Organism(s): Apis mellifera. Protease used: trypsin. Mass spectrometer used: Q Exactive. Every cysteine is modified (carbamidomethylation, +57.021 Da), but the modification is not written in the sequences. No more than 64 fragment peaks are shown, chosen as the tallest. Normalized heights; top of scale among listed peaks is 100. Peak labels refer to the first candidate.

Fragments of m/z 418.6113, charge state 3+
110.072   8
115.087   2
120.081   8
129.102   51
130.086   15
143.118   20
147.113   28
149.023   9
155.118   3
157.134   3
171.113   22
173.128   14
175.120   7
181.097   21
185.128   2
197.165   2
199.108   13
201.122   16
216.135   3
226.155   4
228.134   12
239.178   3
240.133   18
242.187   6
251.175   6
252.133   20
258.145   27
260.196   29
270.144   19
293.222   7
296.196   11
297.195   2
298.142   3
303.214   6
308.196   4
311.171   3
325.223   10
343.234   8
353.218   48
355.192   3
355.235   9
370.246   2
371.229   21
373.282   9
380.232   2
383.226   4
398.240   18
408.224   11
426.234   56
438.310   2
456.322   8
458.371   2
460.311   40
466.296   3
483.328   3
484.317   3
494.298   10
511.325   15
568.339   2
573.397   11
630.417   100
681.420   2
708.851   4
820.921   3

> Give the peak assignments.
y(1) 147.11
y(2) 260.20
y(3) 373.28
y(4) 460.31
y(5) 573.40
y(6) 630.42
b(2) 242.19
b(5) 511.33
b(7) 681.42
y(1)-H2O 129.10
y(1)-NH3 130.09
b(5)-NH3 494.30
a(5) 483.33
internal-GLS-H2O 240.13
internal-PTA-H2O 252.13
internal-GLS 258.15
internal-PTA 270.14
internal-AIGL 355.24
internal-IGLS 371.23
internal-PTAI 383.23
internal-KPTA 398.24

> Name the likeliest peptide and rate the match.
IKPTAIGLSLIK 95%

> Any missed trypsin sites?
No.

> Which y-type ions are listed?
y1, y2, y3, y4, y5 and y6.

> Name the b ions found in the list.
b2, b5 and b7.